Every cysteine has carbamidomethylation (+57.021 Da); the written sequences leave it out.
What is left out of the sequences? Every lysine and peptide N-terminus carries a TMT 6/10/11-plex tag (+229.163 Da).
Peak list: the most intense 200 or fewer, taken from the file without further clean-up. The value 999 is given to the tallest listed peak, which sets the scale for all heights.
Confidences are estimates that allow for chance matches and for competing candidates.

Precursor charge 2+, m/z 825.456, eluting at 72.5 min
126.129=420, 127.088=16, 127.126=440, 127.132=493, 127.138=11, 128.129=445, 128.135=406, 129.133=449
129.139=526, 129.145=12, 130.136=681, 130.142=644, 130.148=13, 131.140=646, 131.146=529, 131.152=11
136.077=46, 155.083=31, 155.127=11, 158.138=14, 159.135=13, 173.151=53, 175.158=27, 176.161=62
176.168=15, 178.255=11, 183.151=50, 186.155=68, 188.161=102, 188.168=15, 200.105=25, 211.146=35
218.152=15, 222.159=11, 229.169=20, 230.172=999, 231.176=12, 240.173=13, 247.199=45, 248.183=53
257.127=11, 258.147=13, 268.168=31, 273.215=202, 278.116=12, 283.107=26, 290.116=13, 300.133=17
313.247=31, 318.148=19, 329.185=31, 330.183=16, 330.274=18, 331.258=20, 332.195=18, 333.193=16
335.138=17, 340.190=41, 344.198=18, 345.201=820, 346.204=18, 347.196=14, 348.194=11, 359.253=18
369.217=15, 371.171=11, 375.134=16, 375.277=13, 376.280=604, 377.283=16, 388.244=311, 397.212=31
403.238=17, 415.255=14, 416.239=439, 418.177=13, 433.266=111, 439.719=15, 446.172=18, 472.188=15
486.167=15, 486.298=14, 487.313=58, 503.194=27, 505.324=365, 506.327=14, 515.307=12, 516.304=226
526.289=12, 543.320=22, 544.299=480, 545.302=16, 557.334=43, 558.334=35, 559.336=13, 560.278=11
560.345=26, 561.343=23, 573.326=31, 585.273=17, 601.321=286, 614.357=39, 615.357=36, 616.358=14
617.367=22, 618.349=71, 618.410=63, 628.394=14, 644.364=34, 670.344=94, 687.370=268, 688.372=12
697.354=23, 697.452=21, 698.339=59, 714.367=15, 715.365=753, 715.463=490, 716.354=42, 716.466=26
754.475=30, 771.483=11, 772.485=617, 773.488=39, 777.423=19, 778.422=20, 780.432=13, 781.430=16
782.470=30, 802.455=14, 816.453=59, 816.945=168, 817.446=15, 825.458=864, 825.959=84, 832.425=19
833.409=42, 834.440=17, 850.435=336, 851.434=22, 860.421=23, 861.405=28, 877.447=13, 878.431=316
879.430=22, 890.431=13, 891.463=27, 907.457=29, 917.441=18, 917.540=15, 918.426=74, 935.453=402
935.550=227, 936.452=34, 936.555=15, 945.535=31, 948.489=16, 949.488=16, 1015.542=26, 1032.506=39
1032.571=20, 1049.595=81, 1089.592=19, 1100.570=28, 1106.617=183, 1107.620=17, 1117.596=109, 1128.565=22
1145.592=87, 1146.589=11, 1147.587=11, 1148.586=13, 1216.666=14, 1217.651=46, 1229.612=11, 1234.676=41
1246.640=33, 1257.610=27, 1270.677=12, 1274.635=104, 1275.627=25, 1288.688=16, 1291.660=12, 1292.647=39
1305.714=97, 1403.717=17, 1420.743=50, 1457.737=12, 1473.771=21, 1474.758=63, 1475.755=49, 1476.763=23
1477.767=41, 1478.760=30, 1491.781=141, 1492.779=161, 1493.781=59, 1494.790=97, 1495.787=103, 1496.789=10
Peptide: DAQGNYGPLEK
ID confidence: 0.99
Runners-up: -
Modified residues: only the fixed ones
Ions assigned:
230.172,intact tag
825.458,prec²⁺
345.201,b1
715.365,b5
130.136,reporter
131.140,reporter
130.142,reporter
772.485,y5
376.280,y1
131.146,reporter
129.139,reporter
127.132,reporter
715.463,y4
544.299,b3
129.133,reporter
128.129,reporter
127.126,reporter
416.239,b2
126.129,reporter
128.135,reporter
935.453,b7
505.324,y2
850.435,a6
878.431,b6
388.244,a2
601.321,b4
687.370,a5
935.550,y6
516.304,a3
1106.617,y8
816.945,prec-NH3²⁺
1117.596,a9
1274.635,b10
1305.714,y10
1145.592,b9
825.959,prec²⁺ isotope
1049.595,y7
918.426,b7-NH3
618.410,y3
698.339,b5-NH3
816.453,prec-H2O²⁺
487.313,y2-H2O
183.151,internal PL-CO
136.077,imm Y
1217.651,y9-NH3
340.190,internal PLE
1234.676,y9
1032.506,b8
773.488,y5 isotope
211.146,internal PL
936.452,b7 isotope
1246.640,a10
268.168,internal GPL
155.083,internal GP
573.326,a4
397.212,internal GPLE
754.475,y5-H2O
907.457,a7
861.405,b6-NH3
1257.610,b10-NH3
716.466,y4 isotope
200.105,internal AQ
860.421,b6-H2O
697.354,b5-H2O
879.430,b6 isotope
851.434,a6 isotope
1128.565,b9-NH3
697.452,y4-H2O
1032.571,y7-NH3
1089.592,y8-NH3
318.148,internal YGP
917.441,b7-H2O
359.253,y1-NH3
346.204,b1 isotope
300.133,internal QGN
1107.620,y8 isotope
335.138,internal GNY
127.088,internal GP-CO
377.283,y1 isotope
1288.688,y10-NH3
545.302,b3 isotope
917.540,y6-H2O
936.555,y6 isotope
817.446,prec-NH3²⁺ isotope
506.327,y2 isotope
1216.666,y9-H2O
130.148,reporter
1148.586,b9 3rd isotope
688.372,a5 isotope
129.145,reporter
231.176,intact tag isotope
278.116,internal NY
526.289,b3-H2O
371.171,internal AQGN
1147.587,b9 2nd isotope
257.127,internal AQG
131.152,reporter
127.138,reporter
1146.589,b9 isotope

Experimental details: The sample was taken from Desulfitobacterium hafniense DCB-2. Sample conditions: strain: DCB-2; material: cells; extract: OFF-Gel peptide fraction; fraction: 01. The proteins were cleaved with trypsin. Instrument: Orbitrap Fusion Lumos (fragmentation by HCD).